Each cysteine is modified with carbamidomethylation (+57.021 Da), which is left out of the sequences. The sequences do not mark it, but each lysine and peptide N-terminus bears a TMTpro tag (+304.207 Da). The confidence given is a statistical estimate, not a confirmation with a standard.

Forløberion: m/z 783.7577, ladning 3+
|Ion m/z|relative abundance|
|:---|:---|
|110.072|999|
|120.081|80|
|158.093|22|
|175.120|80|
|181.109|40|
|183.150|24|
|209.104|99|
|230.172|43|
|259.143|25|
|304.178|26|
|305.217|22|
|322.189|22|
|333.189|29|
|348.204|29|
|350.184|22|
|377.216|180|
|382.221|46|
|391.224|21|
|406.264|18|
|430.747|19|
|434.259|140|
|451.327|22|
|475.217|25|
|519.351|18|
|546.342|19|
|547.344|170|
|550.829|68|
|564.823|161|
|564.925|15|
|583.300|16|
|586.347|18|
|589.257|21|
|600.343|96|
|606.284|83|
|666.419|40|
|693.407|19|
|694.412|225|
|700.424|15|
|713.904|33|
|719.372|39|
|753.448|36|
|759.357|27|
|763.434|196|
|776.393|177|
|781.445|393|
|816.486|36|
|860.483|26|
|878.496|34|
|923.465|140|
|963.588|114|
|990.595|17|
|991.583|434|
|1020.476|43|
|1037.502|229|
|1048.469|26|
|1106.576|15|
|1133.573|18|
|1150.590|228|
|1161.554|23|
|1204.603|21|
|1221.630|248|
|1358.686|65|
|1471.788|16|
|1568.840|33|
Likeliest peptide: ELFSPLHALNFGIGGDTTR
Confidence: 99%
Other candidates: -
Modifications: only the fixed ones
Elemental formula: C100[13C]7H166N26[15N]2O31
Calculated monoisotopic mass: 2348.2449 Da
Share of listed intensity explained: 89%
From protein: Platelet-activating factor acetylhydrolase IB subunit alpha2 (Pafah1b2, Q61206)
Assigned peaks:
- imm H, 110.07
- imm F, 120.08
- y1-NH3, 158.09
- y1, 175.12
- int(HA-CO), 181.11
- int(HA), 209.10
- y2-NH3, 259.14
- intact tag, 305.22
- int(LHA), 322.19
- int(PLH), 348.20
- y3, 377.22
- a1, 406.26
- b1, 434.26
- y4-NH3, 475.22
- a2, 519.35
- b2, 547.34
- b7++, 564.82
- y6-NH3, 589.26
- b8++, 600.34
- y6, 606.28
- a3, 666.42
- b3, 694.41
- b10++, 713.90
- y7, 719.37
- a4, 753.45
- b4-H2O, 763.43
- y8, 776.39
- b4, 781.45
- b5-H2O, 860.48
- b5, 878.50
- y9, 923.47
- a6, 963.59
- b6, 991.58
- y10-NH3, 1020.48
- y10, 1037.50
- y11-NH3, 1133.57
- y11, 1150.59
- y12-NH3, 1204.60
- y12, 1221.63
- y13, 1358.69

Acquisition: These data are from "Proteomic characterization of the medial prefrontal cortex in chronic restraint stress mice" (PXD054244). The sample was taken from Mus musculus. Protein cleavage by trypsin. The data come from Orbitrap Fusion Lumos.